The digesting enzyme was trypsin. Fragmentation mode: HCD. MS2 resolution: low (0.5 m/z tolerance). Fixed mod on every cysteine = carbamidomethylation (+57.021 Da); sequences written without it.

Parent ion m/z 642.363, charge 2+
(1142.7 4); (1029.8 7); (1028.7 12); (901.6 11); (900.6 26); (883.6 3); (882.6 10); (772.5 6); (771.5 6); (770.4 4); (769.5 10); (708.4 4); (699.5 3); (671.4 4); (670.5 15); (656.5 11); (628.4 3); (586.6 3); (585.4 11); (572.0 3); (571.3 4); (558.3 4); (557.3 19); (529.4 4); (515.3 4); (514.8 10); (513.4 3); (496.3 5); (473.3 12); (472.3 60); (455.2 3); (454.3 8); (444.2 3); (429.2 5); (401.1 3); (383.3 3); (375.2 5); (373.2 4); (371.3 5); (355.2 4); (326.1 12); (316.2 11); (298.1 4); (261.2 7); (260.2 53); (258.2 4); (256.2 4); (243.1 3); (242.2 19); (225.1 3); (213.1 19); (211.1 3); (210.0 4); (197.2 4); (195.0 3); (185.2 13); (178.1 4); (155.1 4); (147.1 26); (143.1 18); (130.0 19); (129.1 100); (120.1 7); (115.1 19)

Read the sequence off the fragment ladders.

The precursor, m/z 642.363 with charge state 2+, has neutral mass 1282.711 Da.

y series, reading in from the C-terminus, initial value water plus a proton (19.018):
y1 147.1: +128.1 = K/Q
y2 260.2: +113.1 = L/I
y3 375.2: +115.0 = D
y4 472.3: +97.1 = P
y5 585.4: +113.1 = L/I
y6 656.5: +71.1 = A
y7 771.5: +115.0 = D
y8 900.6: +129.1 = E
y9 1028.7: +128.1 = K/Q
Subtracting the last y ion from MH+: 255.0 = a gap that may be R + V (this step gives no order)

b ions: N-terminus first, starting mass one proton (1.007):
b 143.1: +142.1 = possibly A + A
b 256.2: +113.1 = L/I
b 513.4: +257.2 = a gap that may be A + W, or C(+57.02) + P, or E + K/Q, or R + T (this step gives no order)
b 628.4: +115.0 = D
b 699.5: +71.1 = A

Combined: <gap 142.1>L(K/Q)EDALPDL(K/Q). These steps give only the mass of each gap. Leu and Ile weigh the same, so both are written L.

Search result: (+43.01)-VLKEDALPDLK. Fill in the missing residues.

- (+43.01)-V: calculated 142.074, observed 142.1
The peptide's calculated mass is 1282.713 Da.

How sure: fairly confident, 90%
Fragment matches:
mz,ion
129.1,y1-H2O
472.3,y4
260.2,y2
147.1,y1
900.6,y8
115.1,a1
242.2,y2-H2O
143.1,b1
473.3,y4 iso1
1028.7,y9
901.6,y8 iso1
585.4,y5
656.5,y6
514.8,y9++
882.6,y8-H2O
454.3,y4-H2O
1029.8,y9 iso1
771.5,y7
496.3,b4-NH3
375.2,y3
256.2,b2
628.4,b5
513.4,b4
699.5,b6